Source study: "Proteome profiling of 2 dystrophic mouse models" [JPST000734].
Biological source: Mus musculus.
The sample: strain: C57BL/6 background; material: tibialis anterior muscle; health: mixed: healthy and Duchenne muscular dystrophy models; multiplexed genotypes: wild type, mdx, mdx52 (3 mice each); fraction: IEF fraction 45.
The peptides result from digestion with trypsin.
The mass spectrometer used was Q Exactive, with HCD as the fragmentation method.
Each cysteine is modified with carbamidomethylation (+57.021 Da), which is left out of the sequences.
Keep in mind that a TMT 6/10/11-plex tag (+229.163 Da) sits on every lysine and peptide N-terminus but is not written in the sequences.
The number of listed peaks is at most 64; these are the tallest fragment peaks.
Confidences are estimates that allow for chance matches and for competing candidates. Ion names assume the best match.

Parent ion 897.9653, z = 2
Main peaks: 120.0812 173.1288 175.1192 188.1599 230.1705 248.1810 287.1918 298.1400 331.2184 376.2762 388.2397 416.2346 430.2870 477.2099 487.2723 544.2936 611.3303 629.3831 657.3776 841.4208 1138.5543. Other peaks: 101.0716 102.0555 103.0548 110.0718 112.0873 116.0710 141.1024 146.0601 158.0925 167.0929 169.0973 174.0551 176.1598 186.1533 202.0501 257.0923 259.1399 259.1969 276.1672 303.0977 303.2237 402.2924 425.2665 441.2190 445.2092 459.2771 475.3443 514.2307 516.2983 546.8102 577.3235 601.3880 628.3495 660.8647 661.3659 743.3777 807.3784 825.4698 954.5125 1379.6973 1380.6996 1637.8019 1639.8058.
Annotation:
mz,ion
175.1192,y(1) +R
276.1672,y(2) +T
841.4208,y(6)
1138.5543,y(9) +PAE
1379.6973,y(12) +AGI
287.1918,b(1) +G
416.2346,b(2) +E
487.2723,b(3) +A
544.2936,b(4) +G
657.3776,b(5) +I
825.4698,b(7) +PA
954.5125,b(8) +E
158.0925,y(1)-NH3
259.1399,y(2)-NH3
477.2099,y(3)-NH3
259.1969,a(1)
388.2397,a(2)
459.2771,a(3)
516.2983,a(4)
629.3831,a(5)
141.1024,int PA-CO
169.0973,int PA
298.1400,int PAE
445.2092,int PAEF
102.0555,imm. E
112.0873,imm. R-NH3
120.0812,imm. F
230.1705,whole tag
1380.6996,y(12) isotope
Sequences that fit:
- GEAGIPAEFSIW(+31.99)TR	good, 90%
Modified residues: dioxidation on W12 | Monoisotopic mass: 1793.9151 Da | Mass error: +0.5 ppm | Explained intensity: 73% | Cleavages seen: 9 of 13 | Measured neutral mass: 1793.916 Da